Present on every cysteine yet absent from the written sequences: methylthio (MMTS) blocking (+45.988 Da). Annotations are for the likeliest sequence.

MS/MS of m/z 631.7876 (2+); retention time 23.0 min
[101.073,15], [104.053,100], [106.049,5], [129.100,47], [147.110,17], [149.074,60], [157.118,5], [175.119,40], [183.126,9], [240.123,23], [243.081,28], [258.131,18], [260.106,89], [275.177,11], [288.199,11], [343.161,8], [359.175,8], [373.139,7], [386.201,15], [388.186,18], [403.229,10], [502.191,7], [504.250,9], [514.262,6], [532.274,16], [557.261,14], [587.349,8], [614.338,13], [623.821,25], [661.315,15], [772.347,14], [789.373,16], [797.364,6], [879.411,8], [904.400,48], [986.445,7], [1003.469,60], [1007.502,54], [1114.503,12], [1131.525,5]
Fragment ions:
147.110: y1
403.229: y3
532.274: y4
661.315: y5
789.373: y6
904.400: y7
1003.469: y8
1131.525: y9
260.106: b2
359.175: b3
386.201: y3-NH3
514.262: y4-H2O
772.347: y6-NH3
986.445: y8-NH3
1114.503: y9-NH3
557.261: y9-H2O²⁺
243.081: b2-NH3
343.161: int. QVD
104.053: M immonium
Suggested sequence: MQVDQEEQQK (confident, 99%)
Mods: none | Monoisotopic mass: 1261.5609 Da | Matched intensity: 55% | Taxon: Gallus gallus

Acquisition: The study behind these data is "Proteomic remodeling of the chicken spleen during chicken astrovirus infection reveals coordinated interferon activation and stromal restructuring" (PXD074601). Sample from Gallus gallus. Experimental condition: strain: specific-pathogen-free White Leghorn; material: spleen; time: 4 days post-infection. The enzyme used for digestion was trypsin. Run on Q Exactive.